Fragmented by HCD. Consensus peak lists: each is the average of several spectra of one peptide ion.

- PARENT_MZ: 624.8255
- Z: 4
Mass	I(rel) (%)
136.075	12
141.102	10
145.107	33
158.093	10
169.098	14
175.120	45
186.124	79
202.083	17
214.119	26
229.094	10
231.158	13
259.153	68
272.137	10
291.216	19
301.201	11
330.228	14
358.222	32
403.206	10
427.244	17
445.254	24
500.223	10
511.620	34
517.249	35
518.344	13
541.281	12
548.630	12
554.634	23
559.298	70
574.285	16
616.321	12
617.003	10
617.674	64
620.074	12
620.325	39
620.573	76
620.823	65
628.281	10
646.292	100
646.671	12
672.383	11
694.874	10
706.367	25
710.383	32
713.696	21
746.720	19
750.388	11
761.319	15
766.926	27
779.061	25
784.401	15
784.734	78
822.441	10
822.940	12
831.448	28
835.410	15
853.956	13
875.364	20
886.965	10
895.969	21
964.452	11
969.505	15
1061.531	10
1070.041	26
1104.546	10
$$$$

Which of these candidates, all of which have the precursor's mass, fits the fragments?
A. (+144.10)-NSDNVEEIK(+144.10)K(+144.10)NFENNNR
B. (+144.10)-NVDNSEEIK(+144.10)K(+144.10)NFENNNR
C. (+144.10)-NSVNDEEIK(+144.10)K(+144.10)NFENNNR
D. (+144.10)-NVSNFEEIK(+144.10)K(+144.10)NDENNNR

The answer is D, (+144.10)-NVSNFEEIK(+144.10)K(+144.10)NDENNNR. Matched fragment ions of the b and y series: 8 for A, 11 for B, 12 for C and 26 for D.

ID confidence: high
Peak annotations: 145.107 is intact tag; 158.093 is y1-NH3; 175.120 is y1; 202.083 is SN internal; 229.094 is NN internal; 231.158 is a1; 259.153 is b1; 272.137 is y2-NH3; 330.228 is a2; 358.222 is b2; 403.206 is y3; 427.244 is b3-H2O; 445.254 is b3; 500.223 is y4-NH3; 511.620 is y10 3+; 517.249 is y4; 554.634 is y11 3+; 559.298 is b4; 574.285 is y8 2+; 617.674 is b12 3+; 620.325 is prec-H2O 4+; 620.573 is prec-NH3 4+; 620.823 is prec-NH3 4+ isotope; 628.281 is y5-H2O; 646.292 is y5; 646.671 is y13 3+; 706.367 is b5; 710.383 is y9 2+; 713.696 is y15 3+; 746.720 is y16 3+; 761.319 is y6; 766.926 is y10 2+; 822.441 is y11-H2O 2+; 822.940 is y11-NH3 2+; 831.448 is y11 2+; 835.410 is b6; 875.364 is y7; 886.965 is y12-H2O 2+; 895.969 is y12 2+; 964.452 is b7; 969.505 is y13 2+; 1061.531 is y15-NH3 2+; 1070.041 is y15 2+